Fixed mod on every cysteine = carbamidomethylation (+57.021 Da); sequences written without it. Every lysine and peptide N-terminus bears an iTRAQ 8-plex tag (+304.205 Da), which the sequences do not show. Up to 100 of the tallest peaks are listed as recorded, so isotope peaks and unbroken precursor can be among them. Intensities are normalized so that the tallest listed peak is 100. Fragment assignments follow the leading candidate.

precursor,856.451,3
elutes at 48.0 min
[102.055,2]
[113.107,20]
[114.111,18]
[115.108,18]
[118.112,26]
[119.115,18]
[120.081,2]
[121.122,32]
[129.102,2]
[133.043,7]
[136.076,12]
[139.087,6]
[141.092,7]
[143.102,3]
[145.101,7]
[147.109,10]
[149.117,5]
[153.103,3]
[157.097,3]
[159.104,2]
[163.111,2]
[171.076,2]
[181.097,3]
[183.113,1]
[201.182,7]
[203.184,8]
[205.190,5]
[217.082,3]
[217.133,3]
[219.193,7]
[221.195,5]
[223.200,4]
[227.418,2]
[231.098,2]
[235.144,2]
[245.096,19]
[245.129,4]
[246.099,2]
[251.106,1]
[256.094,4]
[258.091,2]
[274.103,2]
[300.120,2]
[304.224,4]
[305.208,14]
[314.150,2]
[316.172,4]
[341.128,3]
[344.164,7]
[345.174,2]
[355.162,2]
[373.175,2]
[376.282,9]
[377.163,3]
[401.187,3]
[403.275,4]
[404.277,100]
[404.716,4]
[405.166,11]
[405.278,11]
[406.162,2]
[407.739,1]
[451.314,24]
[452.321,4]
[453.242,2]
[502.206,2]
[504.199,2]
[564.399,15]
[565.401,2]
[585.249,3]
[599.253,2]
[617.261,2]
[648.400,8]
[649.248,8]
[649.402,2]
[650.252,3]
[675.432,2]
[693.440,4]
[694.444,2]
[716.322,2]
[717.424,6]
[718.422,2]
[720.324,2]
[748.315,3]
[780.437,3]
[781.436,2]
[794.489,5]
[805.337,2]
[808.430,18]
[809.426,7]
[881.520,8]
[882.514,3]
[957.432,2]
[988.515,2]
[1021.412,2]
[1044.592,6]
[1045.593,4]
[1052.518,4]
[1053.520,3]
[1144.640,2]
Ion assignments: 102.055: immonium E; 113.107: tag reporter; 114.111: tag reporter; 115.108: tag reporter; 118.112: tag reporter; 119.115: tag reporter; 121.122: tag reporter; 129.102: int(VG-CO); 133.043: immonium C(cam); 136.076: immonium Y; 157.097: int(VG); 217.082: int(SE); 217.133: int(PF-CO); 231.098: int(TE); 245.096: int(PM(ox)); 245.129: int(PF); 246.099: int(PM(ox)) M+1; 256.094: int(GSE-H2O); 258.091: int(CP); 274.103: int(GSE); 305.208: tag ion; 344.164: int(PM(ox)V); 376.282: a1; 404.277: b1; 405.278: b1 M+1; 451.314: y1; 452.321: y1 M+1; 502.206: int(PFCP); 564.399: y2; 565.401: y2 M+1; 617.261: int(PM(ox)VGSE); 648.400: b3; 649.248: int(PFCPM(ox)); 649.402: b3 M+1; 650.252: int(PFCPM(ox)) M+1; 675.432: y3-H2O; 693.440: y3; 694.444: y3 M+1; 748.315: int(PFCPM(ox)V); 780.437: a4; 781.436: a4 M+1; 794.489: y4; 808.430: b4; 881.520: y5; 988.515: b6-CH4SO; 1044.592: y6; 1045.593: y6 M+1; 1052.518: b6; 1053.520: b6 M+1
Proposed sequence: VPFCPM(ox)VGSEVYSTEIK
Est. probability: 99%
Also possible: nothing close
Elemental formula: C101[13C]14H183N25[15N]2O34S2
Share of listed intensity explained: 72%
Cleavages seen: 10 of 16
Neutral mass: 2566.331 Da

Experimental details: Source species: Capra hircus. Recorded for this sample: strain: Anhui white goat; material: ovary; itraq mix: prepubertal and pubertal ovaries. The digest was prepared with trypsin. Acquisition was done on Q Exactive HF.